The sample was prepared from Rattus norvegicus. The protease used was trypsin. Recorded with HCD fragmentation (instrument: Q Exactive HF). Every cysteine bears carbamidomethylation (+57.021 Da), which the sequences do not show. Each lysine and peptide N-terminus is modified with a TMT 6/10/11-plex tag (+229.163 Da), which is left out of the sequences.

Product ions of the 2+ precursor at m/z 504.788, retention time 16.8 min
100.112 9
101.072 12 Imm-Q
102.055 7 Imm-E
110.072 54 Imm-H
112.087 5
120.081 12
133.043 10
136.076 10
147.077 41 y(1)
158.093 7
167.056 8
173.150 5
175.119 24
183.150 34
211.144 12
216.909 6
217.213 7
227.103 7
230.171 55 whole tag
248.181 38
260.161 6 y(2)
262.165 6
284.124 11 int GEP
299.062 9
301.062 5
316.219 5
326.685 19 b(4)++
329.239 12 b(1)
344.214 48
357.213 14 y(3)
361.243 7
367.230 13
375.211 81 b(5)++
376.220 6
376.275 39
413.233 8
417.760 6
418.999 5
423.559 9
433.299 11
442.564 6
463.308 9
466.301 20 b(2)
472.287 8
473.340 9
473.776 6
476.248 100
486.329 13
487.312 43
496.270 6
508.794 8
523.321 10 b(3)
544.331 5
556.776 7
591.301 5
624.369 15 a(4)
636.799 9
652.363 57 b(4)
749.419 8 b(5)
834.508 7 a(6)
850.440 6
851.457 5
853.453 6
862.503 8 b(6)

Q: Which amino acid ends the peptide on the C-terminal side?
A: Glutamine, i.e. Q.

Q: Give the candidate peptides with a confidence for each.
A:
  VHGEPIQ	0.98